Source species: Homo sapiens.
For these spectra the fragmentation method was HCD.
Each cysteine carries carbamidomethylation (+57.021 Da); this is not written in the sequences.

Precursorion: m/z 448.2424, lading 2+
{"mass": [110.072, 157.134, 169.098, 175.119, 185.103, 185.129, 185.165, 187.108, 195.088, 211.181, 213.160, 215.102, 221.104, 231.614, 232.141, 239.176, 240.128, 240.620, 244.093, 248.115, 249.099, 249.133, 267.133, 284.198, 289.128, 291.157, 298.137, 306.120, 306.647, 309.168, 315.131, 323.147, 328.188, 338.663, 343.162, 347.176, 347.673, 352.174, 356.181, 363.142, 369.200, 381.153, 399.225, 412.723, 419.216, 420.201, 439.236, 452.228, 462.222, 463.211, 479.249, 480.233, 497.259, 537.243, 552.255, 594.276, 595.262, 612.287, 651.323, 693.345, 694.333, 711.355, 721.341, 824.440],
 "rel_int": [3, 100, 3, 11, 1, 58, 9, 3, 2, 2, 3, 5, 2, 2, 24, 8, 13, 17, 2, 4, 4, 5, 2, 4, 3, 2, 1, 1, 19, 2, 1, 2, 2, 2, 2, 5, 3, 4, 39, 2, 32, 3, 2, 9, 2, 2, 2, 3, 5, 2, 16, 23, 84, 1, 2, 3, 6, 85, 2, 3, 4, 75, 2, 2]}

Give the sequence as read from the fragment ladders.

With m/z 448.2424 and charge 2+, the precursor has a neutral mass of 894.470 Da.

With water plus a proton (19.018) as the starting point, the y ladder from the C-terminus reads:
y1 175.119: +156.101 = R
y2 232.141: +57.022 = G
y3 369.200: +137.059 = H
y4 497.259: +128.059 = Q
y5 612.287: +115.028 = D
y6 711.355: +99.068 = V
y7 824.440: +113.085 = L/I
MH+ - last y ion: 71.04 = A

From a start of one proton (1.007), the b ions read from the N-terminal end:
b2 185.129: +184.122 = a gap that could be A + L/I
b3 284.198: +99.069 = V
b4 399.225: +115.027 = D

The sequence assigned to this spectrum is ALVDQHGR, and its computed mass is 894.467 Da. The ladders do not distinguish L from I.

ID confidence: very strong
Peak assignments:
- 157.134: a2
- 612.287: y5
- 497.259: y4
- 711.355: y6
- 185.129: b2
- 356.181: y6++
- 369.200: y3
- 232.141: y2
- 480.233: y4-NH3
- 306.647: y5++
- 240.620: y4-NH3++
- 479.249: y4-H2O
- 175.119: y1
- 185.165: internal LV-CO
- 412.723: y7++
- 595.262: y5-NH3
- 249.133: y4++
- 215.102: internal VD
- 347.176: y6-H2O++
- 284.198: b3
- 694.333: y6-NH3
- 352.174: y3-NH3
- 213.160: internal LV
- 693.345: y6-H2O
- 110.072: imm. H
- 594.276: y5-H2O
- 187.108: internal VD-CO
- 381.153: internal DQH
- 323.147: internal QHG
- 244.093: internal DQ
- 195.088: internal HG
- 399.225: b4
- 343.162: internal VDQ
- 824.440: y7
- 328.188: internal LVD
- 439.236: prec-H2O++
- 298.137: y5-NH3++